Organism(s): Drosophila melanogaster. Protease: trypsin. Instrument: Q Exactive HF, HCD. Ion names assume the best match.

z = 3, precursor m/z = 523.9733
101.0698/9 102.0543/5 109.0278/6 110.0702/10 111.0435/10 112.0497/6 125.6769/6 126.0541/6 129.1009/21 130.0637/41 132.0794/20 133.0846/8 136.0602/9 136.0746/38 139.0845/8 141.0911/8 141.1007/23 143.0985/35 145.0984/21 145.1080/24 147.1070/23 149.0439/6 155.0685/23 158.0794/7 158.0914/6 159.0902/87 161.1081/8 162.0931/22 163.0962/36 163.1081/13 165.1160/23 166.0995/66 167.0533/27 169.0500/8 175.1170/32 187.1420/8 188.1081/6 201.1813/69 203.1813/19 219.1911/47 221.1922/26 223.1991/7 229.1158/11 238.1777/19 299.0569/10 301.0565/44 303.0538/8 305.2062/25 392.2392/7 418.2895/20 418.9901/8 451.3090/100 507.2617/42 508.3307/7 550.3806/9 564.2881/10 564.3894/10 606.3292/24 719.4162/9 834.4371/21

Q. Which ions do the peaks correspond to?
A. 159.0902 immonium W, 305.2062 tag ion, 392.2392 b1, 451.3090 y1, 507.2617 b2, 550.3806 y2, 606.3292 b3, 719.4162 b4, 834.4371 b5

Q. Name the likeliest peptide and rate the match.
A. [iTRAQ8plex]-SDVLDWVK[iTRAQ8plex] (confidence 0.99)

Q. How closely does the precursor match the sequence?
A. Calculated m/z: 523.9747; error: -2.7 ppm.